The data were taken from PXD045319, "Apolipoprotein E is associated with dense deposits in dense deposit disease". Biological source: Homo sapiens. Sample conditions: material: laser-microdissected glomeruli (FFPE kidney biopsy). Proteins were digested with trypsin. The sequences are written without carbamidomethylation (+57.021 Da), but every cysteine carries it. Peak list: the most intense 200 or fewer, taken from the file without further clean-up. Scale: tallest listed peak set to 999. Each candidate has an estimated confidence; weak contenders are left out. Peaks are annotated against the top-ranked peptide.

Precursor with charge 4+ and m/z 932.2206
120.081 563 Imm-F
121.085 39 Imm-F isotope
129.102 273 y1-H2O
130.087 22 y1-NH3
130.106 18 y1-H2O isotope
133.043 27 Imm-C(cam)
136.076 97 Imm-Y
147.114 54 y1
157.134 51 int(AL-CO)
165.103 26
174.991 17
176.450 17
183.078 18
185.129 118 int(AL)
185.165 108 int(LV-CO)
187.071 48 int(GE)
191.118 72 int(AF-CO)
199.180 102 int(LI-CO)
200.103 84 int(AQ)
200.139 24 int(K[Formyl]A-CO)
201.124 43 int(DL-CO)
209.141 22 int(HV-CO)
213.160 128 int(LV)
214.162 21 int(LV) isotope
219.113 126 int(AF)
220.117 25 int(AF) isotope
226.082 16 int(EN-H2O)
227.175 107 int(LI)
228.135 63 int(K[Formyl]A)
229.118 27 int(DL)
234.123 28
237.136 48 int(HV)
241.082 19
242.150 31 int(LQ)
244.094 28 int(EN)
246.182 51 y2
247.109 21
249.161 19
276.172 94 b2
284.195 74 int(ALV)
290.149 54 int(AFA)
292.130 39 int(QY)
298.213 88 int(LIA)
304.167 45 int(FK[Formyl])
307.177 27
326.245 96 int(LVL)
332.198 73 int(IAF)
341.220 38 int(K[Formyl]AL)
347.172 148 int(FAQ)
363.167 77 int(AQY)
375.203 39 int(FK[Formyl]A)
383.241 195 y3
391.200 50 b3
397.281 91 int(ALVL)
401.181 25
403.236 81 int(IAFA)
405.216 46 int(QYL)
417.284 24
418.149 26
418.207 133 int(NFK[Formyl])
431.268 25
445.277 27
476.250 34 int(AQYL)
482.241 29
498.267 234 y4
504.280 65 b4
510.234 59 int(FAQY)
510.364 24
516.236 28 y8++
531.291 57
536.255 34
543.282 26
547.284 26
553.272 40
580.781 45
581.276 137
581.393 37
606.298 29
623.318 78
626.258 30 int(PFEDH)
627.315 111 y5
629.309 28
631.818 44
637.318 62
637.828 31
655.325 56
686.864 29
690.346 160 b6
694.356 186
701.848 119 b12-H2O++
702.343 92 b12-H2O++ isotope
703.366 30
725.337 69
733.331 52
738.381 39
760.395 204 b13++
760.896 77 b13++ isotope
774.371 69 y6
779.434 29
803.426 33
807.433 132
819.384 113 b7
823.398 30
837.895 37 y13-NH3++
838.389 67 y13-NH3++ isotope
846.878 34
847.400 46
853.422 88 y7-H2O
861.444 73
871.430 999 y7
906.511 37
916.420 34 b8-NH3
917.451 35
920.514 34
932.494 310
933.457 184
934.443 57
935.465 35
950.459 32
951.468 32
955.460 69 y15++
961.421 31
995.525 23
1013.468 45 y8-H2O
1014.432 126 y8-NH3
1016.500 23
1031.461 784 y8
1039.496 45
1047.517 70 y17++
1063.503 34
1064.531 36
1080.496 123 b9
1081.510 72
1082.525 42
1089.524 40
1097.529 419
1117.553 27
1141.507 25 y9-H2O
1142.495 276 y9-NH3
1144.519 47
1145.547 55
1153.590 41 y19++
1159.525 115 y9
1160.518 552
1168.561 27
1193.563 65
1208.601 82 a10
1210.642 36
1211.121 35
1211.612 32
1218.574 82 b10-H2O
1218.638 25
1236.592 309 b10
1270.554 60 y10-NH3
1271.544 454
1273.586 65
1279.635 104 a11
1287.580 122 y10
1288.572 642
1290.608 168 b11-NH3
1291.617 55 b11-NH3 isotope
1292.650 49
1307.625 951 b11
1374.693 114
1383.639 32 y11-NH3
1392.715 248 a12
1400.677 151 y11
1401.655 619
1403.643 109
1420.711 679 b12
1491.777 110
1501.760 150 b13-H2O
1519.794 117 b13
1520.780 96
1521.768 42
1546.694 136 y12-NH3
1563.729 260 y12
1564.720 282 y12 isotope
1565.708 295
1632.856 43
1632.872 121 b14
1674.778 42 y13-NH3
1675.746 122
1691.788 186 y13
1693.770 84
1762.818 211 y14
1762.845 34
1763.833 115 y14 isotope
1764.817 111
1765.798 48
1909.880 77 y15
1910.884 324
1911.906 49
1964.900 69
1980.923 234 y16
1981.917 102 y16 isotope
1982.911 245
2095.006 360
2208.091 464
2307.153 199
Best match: FKDLGEENFK[Formyl]ALVLIAFAQYLQQCPFEDHVK [90%]
Modifications: formylation on K10; Elemental formula: C173H257N41O49S; Calculated monoisotopic mass: 3724.8600 Da; Error: -1.8 ppm; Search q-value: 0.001; Organism: Homo sapiens; Measured neutral mass: 3724.853 Da; Order not fixed by the main ion series: F1-K2, G5-E6, N8-F9